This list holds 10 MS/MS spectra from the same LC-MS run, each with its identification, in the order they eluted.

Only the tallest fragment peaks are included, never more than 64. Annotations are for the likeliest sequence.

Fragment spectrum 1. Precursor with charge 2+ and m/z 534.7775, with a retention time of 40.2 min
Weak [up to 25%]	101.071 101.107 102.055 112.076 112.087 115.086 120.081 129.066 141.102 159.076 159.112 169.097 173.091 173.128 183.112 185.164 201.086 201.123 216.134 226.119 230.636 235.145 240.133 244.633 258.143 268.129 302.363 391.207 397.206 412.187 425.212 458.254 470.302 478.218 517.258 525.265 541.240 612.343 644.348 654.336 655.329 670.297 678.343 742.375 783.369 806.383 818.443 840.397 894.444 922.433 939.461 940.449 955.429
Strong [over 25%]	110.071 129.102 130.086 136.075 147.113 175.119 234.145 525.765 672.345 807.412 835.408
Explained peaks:
mz,ion
147.113,y1 +K
234.145,y2 +S
397.206,y3 +Y
678.343,y6 +PPS
391.207,b3 +RFS
244.633,b4^2 +P
672.345,b6 +PS
835.408,b7 +Y
922.433,b8 +S
129.102,y1-H2O
130.086,y1-NH3
216.134,y2-H2O
654.336,b6-H2O
644.348,a6
807.412,a7
894.444,a8
525.765,precursor-H2O^2
101.107,immonium K
112.087,immonium R-NH3
120.081,immonium F
136.075,immonium Y
235.145,y2 iso1
655.329,b6-H2O iso1
Plausible peptides:
1) RFSPPSYSK 99%
Matched intensity: 63%
Backbone bonds with an ion: 5 of 8

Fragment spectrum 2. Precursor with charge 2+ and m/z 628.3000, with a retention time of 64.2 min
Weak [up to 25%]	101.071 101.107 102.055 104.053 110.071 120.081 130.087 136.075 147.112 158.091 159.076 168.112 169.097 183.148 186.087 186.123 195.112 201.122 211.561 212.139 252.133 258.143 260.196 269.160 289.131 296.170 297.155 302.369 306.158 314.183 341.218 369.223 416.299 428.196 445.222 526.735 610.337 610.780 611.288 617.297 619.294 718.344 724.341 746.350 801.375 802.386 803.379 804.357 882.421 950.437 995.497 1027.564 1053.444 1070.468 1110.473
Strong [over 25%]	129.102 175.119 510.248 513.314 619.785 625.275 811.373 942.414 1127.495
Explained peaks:
mz,ion
175.119,y1 +R
306.158,y2 +M
510.248,y4 +GF
625.275,y5 +D
724.341,y6 +V
811.373,y7 +S
942.414,y8 +M
1070.468,y9 +Q
1127.495,y10 +G
186.123,b2 +KG
314.183,b3 +Q
445.222,b4 +M
746.350,b7 +SVD
950.437,b9 +GF
158.091,y1-NH3
289.131,y2-NH3
1053.444,y9-NH3
526.735,y9-H2O^2
1110.473,y10-NH3
168.112,b2-H2O
169.097,b2-NH3
296.170,b3-H2O
297.155,b3-NH3
428.196,b4-NH3
101.107,a1
718.344,a7
619.294,precursor-H2O^2
619.785,precursor-NH3^2
186.087,int(GQ)
101.071,immonium Q
104.053,immonium M
120.081,immonium F
Plausible peptides:
1) KGQMSVDGFMR 99%
Matched intensity: 64%
Backbone bonds with an ion: 9 of 10

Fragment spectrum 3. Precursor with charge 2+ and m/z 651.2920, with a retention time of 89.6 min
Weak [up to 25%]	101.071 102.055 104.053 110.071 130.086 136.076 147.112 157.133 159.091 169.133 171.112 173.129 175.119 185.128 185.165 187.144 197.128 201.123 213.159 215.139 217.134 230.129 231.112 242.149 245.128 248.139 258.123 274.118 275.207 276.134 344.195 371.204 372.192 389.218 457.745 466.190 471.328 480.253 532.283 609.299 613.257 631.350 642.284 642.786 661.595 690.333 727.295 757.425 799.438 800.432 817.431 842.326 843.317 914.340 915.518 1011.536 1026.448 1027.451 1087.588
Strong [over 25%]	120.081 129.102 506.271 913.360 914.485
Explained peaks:
mz,ion
175.119,y1 +R
466.190,y3 +C[Carbamidomethyl]M
613.257,y4 +F
727.295,y5 +N
842.326,y6 +D
913.360,y7 +A
1026.448,y8 +I
276.134,b2 +QF
389.218,b3 +I
258.123,b2-H2O
371.204,b3-H2O
372.192,b3-NH3
101.071,a1
248.139,a2
642.284,precursor-H2O^2
104.053,immonium M
120.081,immonium F
642.786,precursor-H2O^2 iso1
843.317,y6 iso1
1027.451,y8 iso1
Plausible peptides:
1) QFIADNFC[Carbamidomethyl]MR 99%
Matched intensity: 38%
Backbone bonds with an ion: 7 of 9

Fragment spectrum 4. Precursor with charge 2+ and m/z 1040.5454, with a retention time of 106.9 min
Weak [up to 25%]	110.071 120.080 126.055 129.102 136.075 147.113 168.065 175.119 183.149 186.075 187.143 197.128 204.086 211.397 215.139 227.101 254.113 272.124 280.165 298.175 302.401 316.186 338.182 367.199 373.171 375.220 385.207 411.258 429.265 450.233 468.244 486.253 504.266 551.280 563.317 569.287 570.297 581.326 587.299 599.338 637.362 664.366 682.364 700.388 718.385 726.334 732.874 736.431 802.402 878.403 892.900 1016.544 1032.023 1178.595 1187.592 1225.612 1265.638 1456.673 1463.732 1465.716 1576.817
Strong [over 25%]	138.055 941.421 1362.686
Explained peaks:
mz,ion
175.119,y1 +R
338.182,y2 +Y
637.362,y5 +SLV
736.431,y6 +V
1178.595,y10
1265.638,y11 +S
1362.686,y12 +P
1463.732,y13 +T
1576.817,y14 +L
504.266,b5
718.385,b7 +LT
272.124,b3-H2O
385.207,b4-H2O
486.253,b5-H2O
599.338,b6-H2O
700.388,b7-H2O
1032.023,precursor-NH3^2
187.143,int(TI-CO)
197.128,int(TI-H2O)
215.139,int(TI)
227.101,int(PE)
298.175,int(TTI-H2O)
316.186,int(TTI)
429.265,int(TITL)
136.075,immonium Y
Plausible peptides:
1) STTITLTPSPETDVSLVYR 99%
Matched intensity: 48%
Backbone bonds with an ion: 9 of 18

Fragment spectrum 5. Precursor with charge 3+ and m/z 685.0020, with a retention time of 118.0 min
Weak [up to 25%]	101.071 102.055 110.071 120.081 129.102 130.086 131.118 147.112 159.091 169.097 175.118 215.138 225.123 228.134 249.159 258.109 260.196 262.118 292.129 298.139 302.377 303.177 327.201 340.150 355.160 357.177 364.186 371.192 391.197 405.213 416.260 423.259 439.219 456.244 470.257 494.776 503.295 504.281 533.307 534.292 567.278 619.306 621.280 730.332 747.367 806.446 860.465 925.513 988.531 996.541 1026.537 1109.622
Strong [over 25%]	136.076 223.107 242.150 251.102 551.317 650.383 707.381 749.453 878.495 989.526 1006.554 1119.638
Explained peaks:
mz,ion
175.118,y1 +R
303.177,y3 +GA
416.260,y4 +L
503.295,y5 +S
707.381,y7 +GF
806.446,y8 +V
1026.537,y10 +GY
730.332,b7
225.123,b2-H2O
102.055,a1
215.138,a2
120.081,immonium F
136.076,immonium Y
Plausible peptides:
1) ELGDDSLPAEGYVGFSLGAR 90%
Matched intensity: 14%
Backbone bonds with an ion: 8 of 19
Probable second peptide in the scan: SYIQEVVQYIK [z=2] - y1 147.112, b2 251.102, y2 260.196, b3 364.186, y3 423.259, y4 551.317, b5 621.280, y5 650.383, y6 749.453, y7 878.495, y8 1006.554, y9 1119.638

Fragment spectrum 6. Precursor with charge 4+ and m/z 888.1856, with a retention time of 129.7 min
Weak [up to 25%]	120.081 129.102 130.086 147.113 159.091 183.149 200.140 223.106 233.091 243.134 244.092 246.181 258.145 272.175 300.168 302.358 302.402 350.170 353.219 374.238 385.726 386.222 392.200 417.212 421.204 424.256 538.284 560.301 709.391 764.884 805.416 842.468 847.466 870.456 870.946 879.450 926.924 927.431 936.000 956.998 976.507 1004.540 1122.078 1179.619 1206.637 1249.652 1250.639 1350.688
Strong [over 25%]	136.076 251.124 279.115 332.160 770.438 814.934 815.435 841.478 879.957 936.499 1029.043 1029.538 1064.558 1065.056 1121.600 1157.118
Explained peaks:
mz,ion
147.113,y1 +K
374.238,y3 +VQ
560.301,y5 +GE
770.438,y7 +PI
385.726,y7^2
841.478,y8 +A
1004.540,y9 +Y
1350.688,y13
279.115,b2 +MF
392.200,b3 +I
847.466,b7
976.507,b8 +E
926.924,b16^2
129.102,y1-H2O
130.086,y1-NH3
258.145,y2-NH3
243.134,y4-H2O^2
251.124,a2
332.160,int(YAP)
120.081,immonium F
136.076,immonium Y
386.222,y7^2 iso1
842.468,y8 iso1
927.431,b16^2 iso1
Plausible peptides:
1) MFILDKVEGDTC[Carbamidomethyl]SLNEFSITGSTYAPIGEVQK 90%
Matched intensity: 38%
Backbone bonds with an ion: 12 of 31

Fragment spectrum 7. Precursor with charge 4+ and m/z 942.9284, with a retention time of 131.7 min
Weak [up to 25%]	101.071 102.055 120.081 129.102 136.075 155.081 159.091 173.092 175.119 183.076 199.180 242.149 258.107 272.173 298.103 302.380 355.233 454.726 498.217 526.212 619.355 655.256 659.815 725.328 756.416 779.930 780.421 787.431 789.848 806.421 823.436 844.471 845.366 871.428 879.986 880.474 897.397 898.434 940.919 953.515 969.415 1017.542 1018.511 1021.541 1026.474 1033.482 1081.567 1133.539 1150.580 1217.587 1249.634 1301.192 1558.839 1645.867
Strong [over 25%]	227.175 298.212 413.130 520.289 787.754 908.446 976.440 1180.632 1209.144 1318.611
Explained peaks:
mz,ion
175.119,y1 +R
520.289,y4 +TML
619.355,y5 +V
756.416,y6 +H
871.428,y7 +D
1018.511,y8 +F
1133.539,y9 +D
1318.611,y11 +GQ
659.815,y11^2
725.328,y12^2 +M
789.848,y13^2 +E
897.397,y15^2 +SQ
940.919,y16^2 +S
976.440,y17^2 +A
845.366,y14-NH3^2
183.076,b2-H2O
298.103,b3-H2O
413.130,b4-H2O
526.212,b5-H2O
655.256,b6-H2O
102.055,a1
173.092,a2
101.071,immonium Q
120.081,immonium F
159.091,immonium W
Plausible peptides:
1) EADDLEQWITEKEMVASSQEMGQDFDHVTMLR 90%
Matched intensity: 36%
Backbone bonds with an ion: 13 of 31
Probable second peptide in the scan: IIALGPTGAQFLSPVIVEIPHFASHGR [z=3] - b2 227.175, b3 298.212, y8 908.446, y9 1021.541, y10 1150.580, y11 1249.634, y14 1558.839, y15 1645.867

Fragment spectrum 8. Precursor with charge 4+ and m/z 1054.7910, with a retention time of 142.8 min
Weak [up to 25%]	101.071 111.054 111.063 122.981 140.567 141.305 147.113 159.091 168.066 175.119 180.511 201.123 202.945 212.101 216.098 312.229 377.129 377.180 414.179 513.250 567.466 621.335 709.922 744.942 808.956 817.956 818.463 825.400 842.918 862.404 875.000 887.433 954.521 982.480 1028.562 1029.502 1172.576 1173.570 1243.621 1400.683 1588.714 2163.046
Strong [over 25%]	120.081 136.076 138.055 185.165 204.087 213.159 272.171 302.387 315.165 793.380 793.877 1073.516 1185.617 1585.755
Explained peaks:
mz,ion
175.119,y1 +R
272.171,y2 +P
621.335,y5 +TFT
887.433,y7 +EH
1073.516,y8 +W
1172.576,y9 +V
1243.621,y10 +A
1585.755,y13 +PNM
793.380,y13^2
842.918,y14^2 +V
213.159,b2 +LV
312.229,b3 +V
709.922,b13^2
817.956,b15^2 +SE
954.521,b17^2 +LC[Carbamidomethyl]
1029.502,y17-NH3^2
808.956,b15-H2O^2
185.165,a2
201.123,int(VT)
212.101,int(PN)
216.098,int(TN)
315.165,int(VTN)
377.180,int(NYV)
414.179,int(PNMA)
513.250,int(PNMAV)
120.081,immonium F
136.076,immonium Y
159.091,immonium W
818.463,b15^2 iso1
1173.570,y9 iso1
Plausible peptides:
1) LVVTNLDKLHTALSELC[Carbamidomethyl]FSINYVPNMAVWEHTFTPR 90%
Matched intensity: 58%
Backbone bonds with an ion: 14 of 35

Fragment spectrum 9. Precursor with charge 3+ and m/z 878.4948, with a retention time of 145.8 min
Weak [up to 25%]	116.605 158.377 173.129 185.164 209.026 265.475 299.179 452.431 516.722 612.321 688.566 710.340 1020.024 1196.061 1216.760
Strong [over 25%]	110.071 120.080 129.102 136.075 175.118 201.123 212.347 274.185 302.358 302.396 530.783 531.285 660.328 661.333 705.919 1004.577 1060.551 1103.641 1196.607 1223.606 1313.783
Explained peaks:
mz,ion
175.118,y1 +R
1004.577,y9
1103.641,y10 +V
1216.760,y11 +L
1313.783,y12 +P
705.919,y13^2 +P
1060.551,b9
530.783,b9^2
1223.606,b10 +Y
612.321,b10^2
185.164,a2
110.071,immonium H
120.080,immonium F
136.075,immonium Y
Plausible peptides:
1) VLLHLTMHDYPPLVSGALQLLFR 90%
Matched intensity: 50%
Backbone bonds with an ion: 7 of 22

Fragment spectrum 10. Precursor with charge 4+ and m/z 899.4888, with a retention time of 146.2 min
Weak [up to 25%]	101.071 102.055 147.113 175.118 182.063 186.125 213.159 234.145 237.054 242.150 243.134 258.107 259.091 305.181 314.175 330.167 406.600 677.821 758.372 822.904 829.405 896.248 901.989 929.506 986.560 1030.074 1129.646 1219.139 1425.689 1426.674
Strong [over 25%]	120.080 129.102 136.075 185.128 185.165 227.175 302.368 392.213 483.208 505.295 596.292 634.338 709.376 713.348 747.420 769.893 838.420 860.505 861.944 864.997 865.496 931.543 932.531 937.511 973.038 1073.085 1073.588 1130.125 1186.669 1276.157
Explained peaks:
mz,ion
147.113,y1 +K
234.145,y2 +S
305.181,y3 +A
392.213,y4 +S
505.295,y5 +L
634.338,y6 +E
747.420,y7 +L
860.505,y8 +L
931.543,y9 +A
483.208,b4
596.292,b5 +I
709.376,b6 +L
838.420,b7 +E
677.821,b11^2
1425.689,b12 +A
713.348,b12^2
769.893,b13^2 +L
861.944,b15^2 +LA
1219.139,b22^2
1276.157,b23^2 +N
129.102,y1-H2O
185.128,int(AL)
227.175,int(IL)
243.134,int(LE)
258.107,int(QE)
259.091,int(EE)
314.175,int(EAL)
330.167,int(ISE)
101.071,immonium Q
102.055,immonium E
932.531,y9 iso1
1426.674,b12 iso1
Plausible peptides:
1) [Gln->pyro-Glu]-QLEEILEMKQEALLAAISEKDANIALLELSASK 99%
Matched intensity: 56%
Backbone bonds with an ion: 19 of 32

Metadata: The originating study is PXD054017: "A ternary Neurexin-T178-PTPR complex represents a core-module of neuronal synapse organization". The study covers Mus musculus and Rattus norvegicus. Experimental condition: material: brain membrane fraction; treatment: none (input membranes); method: Q Exactive HF-X, HCD top25. Digestion: trypsin. Note that fragmentation was by HCD.